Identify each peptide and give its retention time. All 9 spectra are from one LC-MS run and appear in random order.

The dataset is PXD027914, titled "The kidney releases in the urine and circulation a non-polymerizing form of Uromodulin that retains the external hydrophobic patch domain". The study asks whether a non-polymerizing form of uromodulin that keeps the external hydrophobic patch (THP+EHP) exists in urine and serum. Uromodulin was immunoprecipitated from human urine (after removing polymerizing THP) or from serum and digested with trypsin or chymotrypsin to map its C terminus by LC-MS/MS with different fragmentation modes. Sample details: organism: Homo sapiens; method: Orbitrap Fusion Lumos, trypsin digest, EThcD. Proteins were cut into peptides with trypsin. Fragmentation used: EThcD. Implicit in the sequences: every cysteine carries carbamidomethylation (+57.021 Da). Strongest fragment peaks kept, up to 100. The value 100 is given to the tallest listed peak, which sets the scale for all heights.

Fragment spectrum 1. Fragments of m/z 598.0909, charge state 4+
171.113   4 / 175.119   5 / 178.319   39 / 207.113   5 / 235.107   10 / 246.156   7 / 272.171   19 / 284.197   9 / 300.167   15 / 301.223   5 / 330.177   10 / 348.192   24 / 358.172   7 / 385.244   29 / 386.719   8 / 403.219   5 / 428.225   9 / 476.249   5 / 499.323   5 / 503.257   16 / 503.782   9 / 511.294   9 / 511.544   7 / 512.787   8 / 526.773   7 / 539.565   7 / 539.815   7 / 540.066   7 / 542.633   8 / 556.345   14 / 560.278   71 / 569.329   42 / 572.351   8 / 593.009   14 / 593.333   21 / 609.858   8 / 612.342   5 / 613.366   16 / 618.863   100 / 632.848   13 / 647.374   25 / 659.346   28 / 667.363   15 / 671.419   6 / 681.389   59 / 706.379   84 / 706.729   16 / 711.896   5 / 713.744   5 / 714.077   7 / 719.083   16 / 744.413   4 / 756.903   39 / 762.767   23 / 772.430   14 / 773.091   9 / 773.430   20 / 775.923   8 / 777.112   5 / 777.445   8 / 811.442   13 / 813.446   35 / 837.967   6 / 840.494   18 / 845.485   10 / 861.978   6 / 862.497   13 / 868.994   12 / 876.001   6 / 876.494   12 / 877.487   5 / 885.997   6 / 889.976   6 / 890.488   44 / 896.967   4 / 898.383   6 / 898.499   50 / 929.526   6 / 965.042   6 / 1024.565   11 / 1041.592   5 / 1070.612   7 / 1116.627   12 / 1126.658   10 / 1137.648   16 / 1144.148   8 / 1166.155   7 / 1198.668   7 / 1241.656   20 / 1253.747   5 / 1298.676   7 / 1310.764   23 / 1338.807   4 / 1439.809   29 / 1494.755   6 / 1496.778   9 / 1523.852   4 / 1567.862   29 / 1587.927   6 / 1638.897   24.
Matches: {"SFLPAAIQAPIIVTFHAPKDPR": "99%"}
Matched peaks:
175.12  y1 +R
272.17  y2 +P
612.34  y5 +PKD
681.39  y19+++
511.29  y19++++
719.08  y20+++ +L
539.57  y20++++
667.36  z6
476.25  z8++ +FH
526.77  z9++ +T
632.85  z11++ +IV
773.43  z14++ +API
929.53  z17++ +AIQ
965.04  z18++ +A
713.74  z20+++ +LP
762.77  z21+++ +F
235.11  b2 +SF
348.19  b3 +L
706.73  b20+++
845.49  c8
1126.66  c11 +API
1338.81  c13 +IV
862.50  c16++ +TFH
1116.63  c21++
330.18  b3-H2O
207.11  a2
511.54  y19++++ 13C
539.82  y20++++ 13C
540.07  y20++++ 13C2
714.08  z20+++ 13C
RT (min): 123.2

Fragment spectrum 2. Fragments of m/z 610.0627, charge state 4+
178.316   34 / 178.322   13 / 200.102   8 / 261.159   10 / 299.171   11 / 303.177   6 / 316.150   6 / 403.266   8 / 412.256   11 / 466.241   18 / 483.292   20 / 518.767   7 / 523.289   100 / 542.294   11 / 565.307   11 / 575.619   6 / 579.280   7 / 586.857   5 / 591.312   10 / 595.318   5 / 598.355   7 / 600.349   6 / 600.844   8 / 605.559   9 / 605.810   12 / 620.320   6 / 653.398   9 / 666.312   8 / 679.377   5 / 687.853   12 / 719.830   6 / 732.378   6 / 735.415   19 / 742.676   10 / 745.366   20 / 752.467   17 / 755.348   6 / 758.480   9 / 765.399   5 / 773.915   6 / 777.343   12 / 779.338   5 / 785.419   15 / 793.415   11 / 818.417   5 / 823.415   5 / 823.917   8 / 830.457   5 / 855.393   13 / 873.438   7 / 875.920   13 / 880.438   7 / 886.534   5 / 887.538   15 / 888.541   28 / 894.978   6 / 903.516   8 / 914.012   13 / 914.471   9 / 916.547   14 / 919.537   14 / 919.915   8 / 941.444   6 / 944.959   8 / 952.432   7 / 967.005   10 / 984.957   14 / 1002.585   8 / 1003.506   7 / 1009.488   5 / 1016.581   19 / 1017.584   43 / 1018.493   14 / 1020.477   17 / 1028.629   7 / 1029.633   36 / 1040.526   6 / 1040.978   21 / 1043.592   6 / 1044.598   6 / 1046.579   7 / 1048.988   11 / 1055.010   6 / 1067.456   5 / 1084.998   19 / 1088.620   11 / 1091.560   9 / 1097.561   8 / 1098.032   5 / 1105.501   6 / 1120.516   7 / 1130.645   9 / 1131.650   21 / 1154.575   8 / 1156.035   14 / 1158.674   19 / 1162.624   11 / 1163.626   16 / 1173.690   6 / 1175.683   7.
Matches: {"KVTGFENKDPVNVTLESGM[Oxidation]LDK": "99%"}
Matched peaks:
579.28  y5
666.31  y6 +S
1009.49  y9 +TLE
1055.01  y19++
779.34  z7
823.42  z15++
880.44  z16++ +N
944.96  z17++ +E
1018.49  z18++ +F
765.40  b14++
591.31  b16+++ +LE
620.32  b17+++ +S
403.27  c4
679.38  c6 +FE
793.42  c7 +N
773.92  c14++
830.46  c15++ +L
894.98  c16++ +E
967.01  c18++ +SG
1040.53  c19++ +M[Oxidation]
1154.58  c21++ +LD
777.34  y7-H2O
605.56  p-H2O++++
605.81  p-NH3++++
823.92  z15++ 13C
RT (min): 67.2

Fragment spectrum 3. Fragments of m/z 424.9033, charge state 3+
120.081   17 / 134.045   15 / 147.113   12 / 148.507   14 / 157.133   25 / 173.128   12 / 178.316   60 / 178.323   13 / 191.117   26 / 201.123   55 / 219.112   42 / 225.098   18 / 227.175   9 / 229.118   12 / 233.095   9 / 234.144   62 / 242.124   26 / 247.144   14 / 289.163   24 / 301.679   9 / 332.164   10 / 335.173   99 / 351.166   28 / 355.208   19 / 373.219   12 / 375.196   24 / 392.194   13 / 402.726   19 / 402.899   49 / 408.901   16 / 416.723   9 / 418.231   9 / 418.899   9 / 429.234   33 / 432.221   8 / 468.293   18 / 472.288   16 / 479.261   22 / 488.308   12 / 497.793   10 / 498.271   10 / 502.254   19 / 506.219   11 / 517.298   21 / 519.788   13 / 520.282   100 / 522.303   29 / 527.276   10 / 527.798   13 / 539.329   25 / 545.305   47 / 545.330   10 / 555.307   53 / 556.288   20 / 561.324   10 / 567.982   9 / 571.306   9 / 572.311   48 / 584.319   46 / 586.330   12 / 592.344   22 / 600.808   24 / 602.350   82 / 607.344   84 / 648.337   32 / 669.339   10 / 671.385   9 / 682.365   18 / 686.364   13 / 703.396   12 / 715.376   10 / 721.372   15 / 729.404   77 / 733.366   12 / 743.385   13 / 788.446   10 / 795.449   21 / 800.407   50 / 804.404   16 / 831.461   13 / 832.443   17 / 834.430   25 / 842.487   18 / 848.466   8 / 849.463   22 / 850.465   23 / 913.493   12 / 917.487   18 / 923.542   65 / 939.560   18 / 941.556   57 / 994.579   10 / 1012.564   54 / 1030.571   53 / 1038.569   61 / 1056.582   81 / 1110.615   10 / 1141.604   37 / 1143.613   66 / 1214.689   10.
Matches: {"FADKLHLVDSK": "99%"}
Matched peaks:
147.11  y1 +K
234.14  y2 +S
561.32  y5 +LVD
939.56  y8 +KLH
527.80  y9++ +D
432.22  z4
545.31  z5 +L
682.37  z6 +H
795.45  z7 +L
923.54  z8 +K
1038.57  z9 +D
519.79  z9++
555.31  z10++ +A
219.11  b2 +FA
520.28  b9++
351.17  c3 +FAD
479.26  c4 +K
592.34  c5 +L
729.40  c6 +H
842.49  c7 +L
941.56  c8 +V
1056.58  c9 +D
1143.61  c10 +S
572.31  c10++
1110.62  z10+H
191.12  a2
418.90  p-H2O+++
120.08  Imm-F
Likely co-fragmented peptide: SHLLAM[Oxidation]GGLVEK (3+, m/z 424.23): b2 225.10, y4 488.31, b5 522.30, y5 545.33, y6 602.35, b6 669.34
RT (min): 34.3

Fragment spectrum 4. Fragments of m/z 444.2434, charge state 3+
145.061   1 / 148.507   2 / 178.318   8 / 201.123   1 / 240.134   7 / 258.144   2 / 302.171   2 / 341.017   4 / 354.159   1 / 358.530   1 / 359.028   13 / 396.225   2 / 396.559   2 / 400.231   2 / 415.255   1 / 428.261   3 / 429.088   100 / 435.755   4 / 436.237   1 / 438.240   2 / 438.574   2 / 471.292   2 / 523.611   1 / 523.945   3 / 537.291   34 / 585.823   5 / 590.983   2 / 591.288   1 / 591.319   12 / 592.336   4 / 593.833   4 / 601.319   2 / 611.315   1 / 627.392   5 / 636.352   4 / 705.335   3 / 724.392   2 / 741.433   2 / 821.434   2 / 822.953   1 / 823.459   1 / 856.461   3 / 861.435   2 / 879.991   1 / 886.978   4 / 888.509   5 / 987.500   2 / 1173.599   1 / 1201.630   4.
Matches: {"GSIPVRNDMLTK": "99%"}
Matched peaks:
537.29  y9++
358.53  y9+++
593.83  y10++ +I
396.23  y10+++
591.29  z5
705.34  z6 +N
861.44  z7 +R
585.82  z10++ +IPV
145.06  b2 +GS
258.14  b3 +I
471.29  c5
627.39  c6 +R
741.43  c7 +N
856.46  c8 +D
987.50  c9 +M
1201.63  c11 +LT
601.32  c11++
240.13  b3-H2O
438.24  p-H2O+++
396.56  y10+++ 13C
438.57  p-H2O+++ 13C
RT (min): 39.3

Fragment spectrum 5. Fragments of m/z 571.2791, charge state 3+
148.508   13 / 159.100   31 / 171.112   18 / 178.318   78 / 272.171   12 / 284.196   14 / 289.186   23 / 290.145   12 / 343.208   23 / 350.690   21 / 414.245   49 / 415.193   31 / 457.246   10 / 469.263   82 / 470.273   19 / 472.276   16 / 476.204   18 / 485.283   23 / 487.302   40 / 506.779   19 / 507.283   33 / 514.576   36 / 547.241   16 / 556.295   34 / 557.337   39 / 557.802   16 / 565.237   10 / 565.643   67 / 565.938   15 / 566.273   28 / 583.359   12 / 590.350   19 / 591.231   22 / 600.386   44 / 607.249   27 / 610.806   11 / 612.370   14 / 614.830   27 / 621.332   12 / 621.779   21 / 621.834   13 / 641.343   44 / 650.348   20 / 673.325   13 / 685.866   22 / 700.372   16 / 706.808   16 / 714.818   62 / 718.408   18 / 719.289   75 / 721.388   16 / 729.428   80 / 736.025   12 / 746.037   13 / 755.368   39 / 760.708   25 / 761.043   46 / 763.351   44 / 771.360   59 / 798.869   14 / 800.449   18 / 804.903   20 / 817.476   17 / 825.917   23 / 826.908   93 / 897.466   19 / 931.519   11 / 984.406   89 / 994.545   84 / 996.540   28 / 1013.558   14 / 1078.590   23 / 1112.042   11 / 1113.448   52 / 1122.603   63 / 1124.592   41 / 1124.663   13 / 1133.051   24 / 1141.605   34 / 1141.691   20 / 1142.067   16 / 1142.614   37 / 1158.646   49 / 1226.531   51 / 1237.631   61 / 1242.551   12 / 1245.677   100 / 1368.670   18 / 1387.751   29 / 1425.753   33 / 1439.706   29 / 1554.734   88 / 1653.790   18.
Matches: {"VALWLEQHQDMADR": "99%"}
Matched peaks:
290.15  y2 +DR
607.25  y5 +DMA
565.24  y9++
1242.55  y10 +L
621.78  y10++
714.82  y11++ +W
771.36  y12++ +L
514.58  y12+++
159.10  z1 +R
476.20  z4 +MAD
591.23  z5 +D
719.29  z6 +Q
984.41  z8 +QH
1113.45  z9 +E
1226.53  z10 +L
706.81  z11++ +W
763.35  z12++ +L
798.87  z13++ +A
171.11  b2 +VA
284.20  b3 +L
470.27  b4 +W
583.36  b5 +L
610.81  b10++
487.30  c4
600.39  c5 +L
729.43  c6 +E
994.55  c8 +QH
1122.60  c9 +Q
1237.63  c10 +D
1368.67  c11 +M
1439.71  c12 +A
1554.73  c13 +D
Likely co-fragmented peptide: TGITVTQVNVQSAAAPR (3+, m/z 571.65): y2 272.17, y3 343.21, y4 414.25, b5 472.28, y5 485.28, y7 700.37, b8 800.45, b10 1013.56
RT (min): 67.0

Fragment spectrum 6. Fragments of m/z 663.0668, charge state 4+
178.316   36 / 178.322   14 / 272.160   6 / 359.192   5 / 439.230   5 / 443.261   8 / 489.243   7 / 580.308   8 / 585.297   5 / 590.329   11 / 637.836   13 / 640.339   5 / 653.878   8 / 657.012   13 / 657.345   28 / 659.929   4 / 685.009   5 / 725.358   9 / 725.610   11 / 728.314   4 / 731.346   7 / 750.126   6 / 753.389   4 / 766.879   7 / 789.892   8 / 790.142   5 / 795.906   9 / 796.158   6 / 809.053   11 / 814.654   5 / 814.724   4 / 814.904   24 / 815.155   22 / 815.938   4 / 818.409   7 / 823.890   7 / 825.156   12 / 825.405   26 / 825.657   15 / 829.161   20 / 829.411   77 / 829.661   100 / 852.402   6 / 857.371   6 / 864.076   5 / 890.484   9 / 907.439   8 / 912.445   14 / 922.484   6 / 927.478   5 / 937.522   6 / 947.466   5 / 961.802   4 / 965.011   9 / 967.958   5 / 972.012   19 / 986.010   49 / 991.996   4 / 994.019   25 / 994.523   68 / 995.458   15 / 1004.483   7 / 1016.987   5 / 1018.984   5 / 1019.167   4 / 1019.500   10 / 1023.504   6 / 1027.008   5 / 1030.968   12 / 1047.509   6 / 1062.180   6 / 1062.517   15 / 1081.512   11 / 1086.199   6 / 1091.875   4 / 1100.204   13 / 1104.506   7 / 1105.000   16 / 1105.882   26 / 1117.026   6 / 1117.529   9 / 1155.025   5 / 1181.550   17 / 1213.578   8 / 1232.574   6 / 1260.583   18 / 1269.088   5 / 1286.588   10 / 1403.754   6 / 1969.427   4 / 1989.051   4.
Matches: {"PQVTFLPHAEHCPDGMVVEAETGK": "98%"}
Matched peaks:
1232.57  y12
489.24  z5
947.47  z9
1004.48  z10 +G
857.37  z16++
1030.97  z19++ +LPH
1104.51  z20++ +F
1155.03  z21++ +T
443.26  c4
590.33  c5 +F
937.52  c8 +LPH
637.84  c11++ +AEH
823.89  c14++ +CPD
852.40  c15++ +G
1016.99  c18++ +MVV
1081.51  c19++ +E
1117.03  c20++ +A
1181.55  c21++ +E
1260.58  c23++ +TG
1105.00  z20++ 13C
1117.53  c20++ 13C
RT (min): 77.1

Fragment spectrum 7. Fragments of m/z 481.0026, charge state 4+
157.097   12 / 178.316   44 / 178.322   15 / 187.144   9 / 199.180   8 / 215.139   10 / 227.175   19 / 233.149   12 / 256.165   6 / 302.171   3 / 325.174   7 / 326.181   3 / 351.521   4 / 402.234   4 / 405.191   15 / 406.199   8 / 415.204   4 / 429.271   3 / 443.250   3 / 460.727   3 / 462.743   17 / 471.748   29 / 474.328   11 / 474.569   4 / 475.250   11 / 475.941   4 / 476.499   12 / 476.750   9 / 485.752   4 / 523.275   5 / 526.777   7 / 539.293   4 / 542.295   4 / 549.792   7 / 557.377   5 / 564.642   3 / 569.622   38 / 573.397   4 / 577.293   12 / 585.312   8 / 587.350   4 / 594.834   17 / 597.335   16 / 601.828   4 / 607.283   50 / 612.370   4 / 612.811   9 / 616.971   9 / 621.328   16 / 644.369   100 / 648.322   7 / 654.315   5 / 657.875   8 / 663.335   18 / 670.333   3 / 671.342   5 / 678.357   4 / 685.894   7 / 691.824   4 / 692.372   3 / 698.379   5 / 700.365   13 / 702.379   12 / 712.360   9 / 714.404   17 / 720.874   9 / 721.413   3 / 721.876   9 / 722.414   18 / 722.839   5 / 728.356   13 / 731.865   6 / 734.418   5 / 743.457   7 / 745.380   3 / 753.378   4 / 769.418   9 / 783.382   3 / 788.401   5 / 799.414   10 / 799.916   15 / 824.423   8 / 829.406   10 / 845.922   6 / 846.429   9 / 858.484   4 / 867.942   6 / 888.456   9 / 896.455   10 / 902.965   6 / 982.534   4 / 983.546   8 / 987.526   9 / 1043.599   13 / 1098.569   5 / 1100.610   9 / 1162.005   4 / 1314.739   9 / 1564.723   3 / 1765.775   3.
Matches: {"TIDIHTATIDAVMTPHGK": "99%"}
Matched peaks:
539.29  y5
670.33  y6 +M
671.34  y13++
569.62  y16+++ +DIH
325.17  z3 +HGK
523.28  z5 +TP
654.32  z6 +M
753.38  z7 +V
824.42  z8 +A
577.29  z11++ +TID
612.81  z12++ +A
663.34  z13++ +T
731.87  z14++ +H
788.40  z15++ +I
845.92  z16++ +D
215.14  b2 +TI
443.25  b4 +DI
597.34  c5
698.38  c6 +T
769.42  c7 +A
983.55  c9 +TI
1098.57  c10 +D
549.79  c10++
700.37  c13++ +AVM
799.41  c15++ +TP
867.94  c16++ +H
896.46  c17++ +G
326.18  z3+H
187.14  a2
302.17  a3
476.50  p-H2O++++
476.75  p-NH3++++
799.92  c15++ 13C
846.43  z16++ 13C
RT (min): 71.0

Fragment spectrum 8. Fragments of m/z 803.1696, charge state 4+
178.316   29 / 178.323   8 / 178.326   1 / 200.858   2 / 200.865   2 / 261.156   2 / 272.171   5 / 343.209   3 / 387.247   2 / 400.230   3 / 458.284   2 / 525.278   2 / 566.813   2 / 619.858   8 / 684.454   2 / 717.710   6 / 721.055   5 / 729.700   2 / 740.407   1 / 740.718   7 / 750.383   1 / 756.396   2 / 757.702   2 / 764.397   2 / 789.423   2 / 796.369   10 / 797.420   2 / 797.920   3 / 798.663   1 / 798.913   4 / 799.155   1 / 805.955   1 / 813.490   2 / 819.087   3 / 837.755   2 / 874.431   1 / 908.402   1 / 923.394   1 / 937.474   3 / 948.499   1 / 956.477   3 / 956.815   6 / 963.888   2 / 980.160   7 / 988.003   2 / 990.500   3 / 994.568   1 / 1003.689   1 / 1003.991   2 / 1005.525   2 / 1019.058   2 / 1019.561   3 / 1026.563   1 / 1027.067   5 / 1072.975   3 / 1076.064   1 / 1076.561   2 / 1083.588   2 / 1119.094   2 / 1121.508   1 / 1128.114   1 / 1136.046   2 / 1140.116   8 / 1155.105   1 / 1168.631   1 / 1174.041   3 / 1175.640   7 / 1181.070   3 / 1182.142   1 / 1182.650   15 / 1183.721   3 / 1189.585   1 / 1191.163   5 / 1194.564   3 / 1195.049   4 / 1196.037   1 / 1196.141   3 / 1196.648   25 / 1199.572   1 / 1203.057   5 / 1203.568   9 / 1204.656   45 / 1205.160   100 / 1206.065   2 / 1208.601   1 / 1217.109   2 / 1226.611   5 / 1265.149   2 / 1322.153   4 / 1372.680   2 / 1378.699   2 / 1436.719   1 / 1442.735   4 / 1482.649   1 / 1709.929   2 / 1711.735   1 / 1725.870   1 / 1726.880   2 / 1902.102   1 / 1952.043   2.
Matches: {"HIAQVTQHVTLFSDTVTNNIAYGDLAGAPR": "90%"}
Matched peaks:
272.17  y2 +PR
343.21  y3 +A
400.23  y4 +G
756.40  y8
990.50  y10 +AY
874.43  y17++
1208.60  z23++
1372.68  z26++ +VTQ
1436.72  z27++ +Q
740.72  b20+++
764.40  b21+++ +A
837.76  b23+++ +YG
937.47  b26+++ +DLA
956.48  b27+++ +G
980.16  b28+++ +A
566.81  c10++
740.41  c13++ +LFS
797.92  c14++ +D
948.50  c17++ +TVT
1005.53  c18++ +N
1119.09  c20++ +NI
1322.15  c24++
1378.70  c25++ +L
1442.74  c27++ +AG
988.00  b18-H2O++
798.66  p-H2O++++
798.91  p-NH3++++
956.82  b27+++ 13C
RT (min): 112.6

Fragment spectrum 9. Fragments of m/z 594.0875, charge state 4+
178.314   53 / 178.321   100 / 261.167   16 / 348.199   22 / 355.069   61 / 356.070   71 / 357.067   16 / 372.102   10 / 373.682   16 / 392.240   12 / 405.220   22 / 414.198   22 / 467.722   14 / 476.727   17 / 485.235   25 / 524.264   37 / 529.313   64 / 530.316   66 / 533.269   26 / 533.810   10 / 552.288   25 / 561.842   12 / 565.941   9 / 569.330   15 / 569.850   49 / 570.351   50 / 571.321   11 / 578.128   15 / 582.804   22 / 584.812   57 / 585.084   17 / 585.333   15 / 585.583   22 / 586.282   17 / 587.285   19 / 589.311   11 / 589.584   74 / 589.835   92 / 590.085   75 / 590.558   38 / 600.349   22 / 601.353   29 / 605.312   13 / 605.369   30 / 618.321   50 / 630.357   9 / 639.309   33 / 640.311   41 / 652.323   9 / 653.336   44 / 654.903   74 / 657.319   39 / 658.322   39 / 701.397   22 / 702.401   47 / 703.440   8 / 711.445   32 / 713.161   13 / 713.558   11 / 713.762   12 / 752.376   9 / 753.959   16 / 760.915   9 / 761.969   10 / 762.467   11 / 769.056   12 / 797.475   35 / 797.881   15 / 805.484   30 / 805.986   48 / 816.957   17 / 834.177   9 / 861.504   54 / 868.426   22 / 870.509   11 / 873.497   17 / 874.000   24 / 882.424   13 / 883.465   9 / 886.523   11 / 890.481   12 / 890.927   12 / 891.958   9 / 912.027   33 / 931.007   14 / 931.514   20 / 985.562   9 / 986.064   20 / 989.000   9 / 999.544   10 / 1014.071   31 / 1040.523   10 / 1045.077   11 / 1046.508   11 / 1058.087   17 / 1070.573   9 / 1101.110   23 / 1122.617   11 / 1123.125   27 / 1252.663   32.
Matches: {"RSSGFTQSTIVAGPLLLDLNRK": "99%"}
Matched peaks:
569.85  y10++
605.37  y11++ +A
654.90  y12++ +V
711.45  y13++ +I
761.97  y14++ +T
805.48  y15++ +S
561.84  z10++
703.44  z13++ +IVA
753.96  z14++ +T
797.48  z15++ +S
861.50  z16++ +Q
912.03  z17++ +T
985.56  z18++ +F
1014.07  z19++ +G
1101.11  z21++ +SS
476.73  b9++
533.27  b10++ +I
582.80  b11++ +V
618.32  b12++ +A
261.17  c2 +RS
348.20  c3 +S
405.22  c4 +G
552.29  c5 +F
653.34  c6 +T
868.43  c8 +QS
485.24  c9++ +T
1252.66  c12 +IVA
816.96  c16++
873.50  c17++ +L
931.01  c18++ +D
1122.62  c21++ +LNR
630.36  z5+H
373.68  b7-H2O++
467.72  b9-H2O++
524.26  b10-H2O++
589.58  p-H2O++++
589.84  p-NH3++++
570.35  y10++ 13C
590.09  p-NH3++++ 13C
762.47  y14++ 13C
805.99  y15++ 13C
874.00  c17++ 13C
931.51  c18++ 13C
986.06  z18++ 13C
1123.13  c21++ 13C
RT (min): 98.7